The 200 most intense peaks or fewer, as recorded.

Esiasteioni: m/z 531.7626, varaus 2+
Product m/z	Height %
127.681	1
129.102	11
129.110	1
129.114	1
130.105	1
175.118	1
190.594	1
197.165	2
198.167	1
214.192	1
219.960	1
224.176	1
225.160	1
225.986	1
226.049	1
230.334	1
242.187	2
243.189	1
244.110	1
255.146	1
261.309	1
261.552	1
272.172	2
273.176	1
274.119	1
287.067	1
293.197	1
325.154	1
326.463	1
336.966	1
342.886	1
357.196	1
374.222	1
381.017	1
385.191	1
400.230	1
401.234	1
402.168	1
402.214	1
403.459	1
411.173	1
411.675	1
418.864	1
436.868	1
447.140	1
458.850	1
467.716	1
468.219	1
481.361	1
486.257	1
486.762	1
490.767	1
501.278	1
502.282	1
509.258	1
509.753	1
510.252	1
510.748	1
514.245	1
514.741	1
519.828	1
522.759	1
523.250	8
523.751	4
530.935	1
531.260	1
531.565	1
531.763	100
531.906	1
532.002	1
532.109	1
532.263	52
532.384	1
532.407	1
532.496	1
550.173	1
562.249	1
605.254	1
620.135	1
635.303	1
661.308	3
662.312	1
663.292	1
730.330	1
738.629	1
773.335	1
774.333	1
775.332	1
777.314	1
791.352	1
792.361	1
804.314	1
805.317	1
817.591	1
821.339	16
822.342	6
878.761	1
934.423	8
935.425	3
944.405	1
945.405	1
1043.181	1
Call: KIC[Carbamidomethyl]C[Carbamidomethyl]TQPR
Match probability: 99%
Elemental formula: C42H75N15O13S2
Calculated mass: 1061.5110 Da
Precursor mass error: -0.4 ppm
Intensity explained: 69%
Backbone bonds with an ion: 7 of 7
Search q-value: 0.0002
Species: Schizosaccharomyces pombe
Order not shown by the fragments: none
Fragment matches: 175.118 y1; 272.172 y2; 400.230 y3; 501.278 y4; 661.308 y5; 821.339 y6; 411.173 y6^2+; 934.423 y7; 467.716 y7^2+; 242.187 b2; 402.214 b3; 562.249 b4; 663.292 b5; 791.352 b6; 255.146 y2-NH3; 804.314 y6-NH3; 402.168 y6-H2O^2+; 224.176 b2-H2O; 225.160 b2-NH3; 385.191 b3-NH3; 214.192 a2; 374.222 a3; 635.303 a5; 522.759 precursor-H2O^2+; 523.250 precursor-NH3^2+; 531.763 precursor^2+; 550.173 int C[Carbamidomethyl]C[Carbamidomethyl]TQ; 129.114 imm. R; 243.189 b2 isotope; 273.176 y2 isotope; 401.234 y3 isotope; 411.675 y6^2+ isotope; 468.219 y7^2+ isotope; 502.282 y4 isotope; 523.751 precursor-NH3^2+ isotope; 662.312 y5 isotope; 792.361 b6 isotope; 805.317 y6-NH3 isotope; 822.342 y6 isotope; 935.425 y7 isotope

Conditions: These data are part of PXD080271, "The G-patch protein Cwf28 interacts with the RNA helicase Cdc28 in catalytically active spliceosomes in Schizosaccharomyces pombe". This one is from Schizosaccharomyces pombe. Conditions of this sample: strain: h- cwf28-TAP::KanMX4; genotype: Cwf28 C-terminally TAP-tagged; material: tandem affinity purification eluate from cells; treatment: bait: Cwf28-TAP; medium: YE + 5S, 32 °C; extract: tandem affinity purification, tryptic digest. Enzyme: trypsin. Mass spectrometer LTQ Orbitrap Elite, fragmentation HCD.